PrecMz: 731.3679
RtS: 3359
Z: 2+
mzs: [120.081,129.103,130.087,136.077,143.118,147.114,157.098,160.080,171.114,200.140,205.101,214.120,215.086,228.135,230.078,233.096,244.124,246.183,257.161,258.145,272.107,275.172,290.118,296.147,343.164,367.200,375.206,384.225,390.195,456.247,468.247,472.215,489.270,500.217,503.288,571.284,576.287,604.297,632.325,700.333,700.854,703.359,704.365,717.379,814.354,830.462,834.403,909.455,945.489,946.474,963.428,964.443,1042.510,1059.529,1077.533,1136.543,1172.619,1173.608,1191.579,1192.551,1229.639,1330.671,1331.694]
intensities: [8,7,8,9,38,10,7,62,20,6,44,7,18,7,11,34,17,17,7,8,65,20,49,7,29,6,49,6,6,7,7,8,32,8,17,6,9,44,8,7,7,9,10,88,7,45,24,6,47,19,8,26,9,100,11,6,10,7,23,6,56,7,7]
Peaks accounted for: y1-H2O (129.103); y1-NH3 (130.087); internal GI-CO (143.118); y1 (147.114); internal GI (171.114); internal IN-CO (200.140); a2 (205.101); b2-H2O (215.086); internal IN (228.135); internal ND (230.078); b2 (233.096); y2 (246.183); b3-H2O (272.107); b3 (290.118); internal IND (343.164); internal INDI (456.247); y4 (489.270); b5-NH3 (500.217); y5 (604.297); y6 (717.379); y7 (830.462); y8 (945.489); y9-NH3 (1042.510); y9 (1059.529); y10 (1172.619); y11 (1229.639); y12 (1330.671)
Leading candidate: MTGINDIIDNEVK, 99%
Modified residues: none
Chemical formula: C61H104N16O23S
Error: +2.2 ppm
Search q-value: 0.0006
From protein: Glutaredoxin (BruAb1_0848, Q57DS0)
Residues: 21-33
Observed mass: 1460.721 Da
Specificity: one end was not made by the enzyme

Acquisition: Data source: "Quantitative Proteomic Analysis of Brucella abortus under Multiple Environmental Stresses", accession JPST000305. The sample was prepared from Brucella abortus. Sample details: strain: 104-M; material: cells. The protease here was trypsin. Spectrometer: Q Exactive.